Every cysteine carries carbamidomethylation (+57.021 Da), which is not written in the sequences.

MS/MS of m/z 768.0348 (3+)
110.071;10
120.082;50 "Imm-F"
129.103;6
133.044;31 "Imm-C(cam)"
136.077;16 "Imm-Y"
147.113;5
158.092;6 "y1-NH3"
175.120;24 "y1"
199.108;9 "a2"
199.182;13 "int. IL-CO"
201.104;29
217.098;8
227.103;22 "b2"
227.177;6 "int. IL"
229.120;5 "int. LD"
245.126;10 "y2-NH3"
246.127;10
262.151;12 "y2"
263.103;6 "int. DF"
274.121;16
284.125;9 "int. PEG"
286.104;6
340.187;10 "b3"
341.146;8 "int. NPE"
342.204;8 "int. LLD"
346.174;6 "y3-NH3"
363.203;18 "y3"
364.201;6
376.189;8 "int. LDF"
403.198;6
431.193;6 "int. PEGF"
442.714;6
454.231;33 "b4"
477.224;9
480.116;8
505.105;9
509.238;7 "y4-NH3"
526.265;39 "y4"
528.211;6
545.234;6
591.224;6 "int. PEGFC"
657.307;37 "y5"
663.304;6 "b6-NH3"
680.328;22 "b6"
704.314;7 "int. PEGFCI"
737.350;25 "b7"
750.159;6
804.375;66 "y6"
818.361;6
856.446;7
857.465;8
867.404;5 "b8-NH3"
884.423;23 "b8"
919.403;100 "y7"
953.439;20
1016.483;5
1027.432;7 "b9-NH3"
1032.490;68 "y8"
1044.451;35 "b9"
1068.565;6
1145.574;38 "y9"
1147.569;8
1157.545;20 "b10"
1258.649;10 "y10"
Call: PEINPEGFCILLDFMYTSR
Confidence in the match: secure, 99%
Modified residues: only the fixed ones
Elemental formula: C104H156N24O31S2
Monoisotopic mass: 2301.0810 Da
Error: +0.7 ppm
Matched intensity: 80%
Source protein: B-cell lymphoma 6 protein (BCL6, P41182)
Residues: 76-94
Precursor neutral mass: 2301.083 Da
Peptide ends: one end was not made by the enzyme
Order not fixed by the main ion series: P1-E2, P5-E6

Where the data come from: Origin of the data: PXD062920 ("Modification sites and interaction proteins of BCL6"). The sample derives from Homo sapiens. Experimental condition: material: BCL6 immunocomplex gel band; extract: BCL6 immunoprecipitation, in-gel trypsin digest; treatment: bait: BCL6. The sample was digested using trypsin. Recorded with HCD fragmentation (instrument: Orbitrap Fusion Lumos).